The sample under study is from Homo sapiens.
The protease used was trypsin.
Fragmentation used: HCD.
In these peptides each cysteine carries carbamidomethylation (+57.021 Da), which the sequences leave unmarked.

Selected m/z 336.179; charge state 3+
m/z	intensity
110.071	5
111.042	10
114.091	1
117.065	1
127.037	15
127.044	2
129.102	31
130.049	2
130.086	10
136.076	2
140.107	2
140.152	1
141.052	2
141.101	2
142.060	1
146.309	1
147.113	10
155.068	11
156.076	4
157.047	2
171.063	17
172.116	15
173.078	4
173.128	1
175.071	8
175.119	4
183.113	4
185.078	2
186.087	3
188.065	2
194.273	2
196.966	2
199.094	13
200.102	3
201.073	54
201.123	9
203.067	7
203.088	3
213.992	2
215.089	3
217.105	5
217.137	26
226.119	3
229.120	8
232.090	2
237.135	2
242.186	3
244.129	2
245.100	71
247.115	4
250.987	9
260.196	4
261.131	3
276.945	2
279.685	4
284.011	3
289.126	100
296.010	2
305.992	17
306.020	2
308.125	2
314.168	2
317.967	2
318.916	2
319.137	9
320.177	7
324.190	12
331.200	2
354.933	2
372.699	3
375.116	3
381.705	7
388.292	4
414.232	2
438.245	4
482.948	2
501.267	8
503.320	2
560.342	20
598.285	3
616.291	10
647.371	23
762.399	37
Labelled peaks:
y1-18	129.102
y1-17	130.086
y1	147.113
a2	217.137
y2-18	242.186
y2	260.196
y6(2+)	324.190
y7-18(2+)	372.699
internal DSGD	375.116
y7(2+)	381.705
y3	388.292
internal GDKL	414.232
y8(2+)	438.245
y4	503.320
y5	560.342
y6	647.371
y7	762.399
Candidate: MIDSGDKLK
Probability: 99%
Chemical formula: C42H75N11O15S
Explained intensity: 28%
Bonds covered: 8 of 8
Protein: DNA/RNA-binding protein KIN17 (KIN, O60870)
Residues: 318-326
Organism: Homo sapiens
Neutral mass: 1005.515 Da
Order not fixed by the main ion series: none